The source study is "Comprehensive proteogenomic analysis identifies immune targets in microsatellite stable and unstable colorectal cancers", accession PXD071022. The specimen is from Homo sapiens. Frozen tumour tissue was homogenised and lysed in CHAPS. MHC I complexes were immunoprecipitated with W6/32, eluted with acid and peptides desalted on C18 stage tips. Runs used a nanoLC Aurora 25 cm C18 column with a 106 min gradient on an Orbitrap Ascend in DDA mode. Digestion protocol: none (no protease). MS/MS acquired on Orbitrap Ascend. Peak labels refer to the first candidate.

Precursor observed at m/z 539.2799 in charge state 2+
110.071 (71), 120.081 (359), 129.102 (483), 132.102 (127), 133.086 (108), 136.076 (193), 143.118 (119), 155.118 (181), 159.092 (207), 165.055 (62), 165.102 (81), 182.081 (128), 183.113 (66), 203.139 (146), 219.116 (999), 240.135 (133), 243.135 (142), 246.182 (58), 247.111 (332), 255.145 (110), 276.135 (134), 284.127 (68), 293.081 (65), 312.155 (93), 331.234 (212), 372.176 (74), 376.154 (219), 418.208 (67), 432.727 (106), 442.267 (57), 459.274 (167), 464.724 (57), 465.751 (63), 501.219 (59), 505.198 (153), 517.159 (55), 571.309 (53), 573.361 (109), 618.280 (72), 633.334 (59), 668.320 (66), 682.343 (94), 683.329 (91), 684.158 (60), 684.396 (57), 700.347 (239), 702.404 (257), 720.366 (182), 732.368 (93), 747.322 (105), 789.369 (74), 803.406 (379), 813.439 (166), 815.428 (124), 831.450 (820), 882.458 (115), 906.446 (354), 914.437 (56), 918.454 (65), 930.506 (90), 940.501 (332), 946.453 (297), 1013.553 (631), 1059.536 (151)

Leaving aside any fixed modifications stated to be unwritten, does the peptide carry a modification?
Affirmative: oxidation on M1.

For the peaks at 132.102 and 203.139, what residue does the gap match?
Delta = 71.037; match: alanine (A) (residue mass 71.037).

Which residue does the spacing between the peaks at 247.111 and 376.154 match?
Taking the difference yields 129.043, in agreement with glutamate (E), residue mass 129.043.

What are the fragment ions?
y1 132.102
b2-CH4SO 183.113
y2 203.139
a2 219.116
b2 247.111
b3-CH4SO 312.155
y3 331.234
internal EEL 372.176
b3 376.154
y4-H2O 442.267
b8-H2O++ 464.724
internal EELE 501.219
b4 505.198
y5 573.361
b5 618.280
b6-CH4SO 683.329
y6-H2O 684.396
y6 702.404
b6 747.322
y7-H2O 813.439
y7 831.450
b8-CH4SO 882.458
a8 918.454
y8 930.506
b8 946.453

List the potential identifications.
1. M[+15.9949]VEELEKAL	0.99

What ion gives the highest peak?
The identity of the m/z 219.116 peak is a2: the first 2 residues (MV), charge 1+, minus CO.

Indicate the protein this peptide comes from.
Lysine--tRNA ligase (KARS1, Q15046), residues 396 to 404.